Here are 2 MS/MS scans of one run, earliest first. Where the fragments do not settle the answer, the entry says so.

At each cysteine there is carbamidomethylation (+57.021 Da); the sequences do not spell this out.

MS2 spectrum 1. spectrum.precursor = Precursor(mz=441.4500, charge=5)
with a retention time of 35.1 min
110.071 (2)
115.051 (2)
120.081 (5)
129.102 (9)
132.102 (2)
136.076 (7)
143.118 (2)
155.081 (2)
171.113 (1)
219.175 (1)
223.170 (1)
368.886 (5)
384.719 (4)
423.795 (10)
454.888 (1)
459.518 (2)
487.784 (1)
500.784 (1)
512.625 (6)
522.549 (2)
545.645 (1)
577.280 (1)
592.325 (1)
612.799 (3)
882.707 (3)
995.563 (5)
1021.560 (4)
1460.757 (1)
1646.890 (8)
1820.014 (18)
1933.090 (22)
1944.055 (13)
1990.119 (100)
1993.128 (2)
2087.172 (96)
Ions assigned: y1+ = 132.10; y17+ = 1820.01; y18+ = 1933.09; y19+ = 1990.12; y19++ = 995.56; b19+ = 1944.06; internal-GL-CO = 143.12; internal-GL = 171.11; imm. Y = 136.08
Interpretation: NVGLIVYNGAMVDVGSLLQKL, probability 0.60; else another sequence or form, probability 0.40

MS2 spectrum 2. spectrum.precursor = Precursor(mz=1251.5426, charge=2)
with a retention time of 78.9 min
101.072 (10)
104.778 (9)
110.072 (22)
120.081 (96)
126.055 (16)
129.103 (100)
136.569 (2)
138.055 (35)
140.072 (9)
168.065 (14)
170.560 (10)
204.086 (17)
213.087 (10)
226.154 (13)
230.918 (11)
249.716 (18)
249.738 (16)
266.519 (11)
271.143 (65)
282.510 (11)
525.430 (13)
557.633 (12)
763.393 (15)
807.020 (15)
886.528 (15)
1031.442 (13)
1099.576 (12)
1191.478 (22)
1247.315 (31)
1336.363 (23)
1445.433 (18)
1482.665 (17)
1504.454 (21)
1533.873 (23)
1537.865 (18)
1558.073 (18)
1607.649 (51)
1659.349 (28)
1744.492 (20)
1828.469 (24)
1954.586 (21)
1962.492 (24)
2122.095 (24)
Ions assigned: no ion series assigned
Interpretation: unidentified

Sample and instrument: The sample is from Mus musculus. The peptides were analyzed without enzymatic digestion. The instrument was Q Exactive.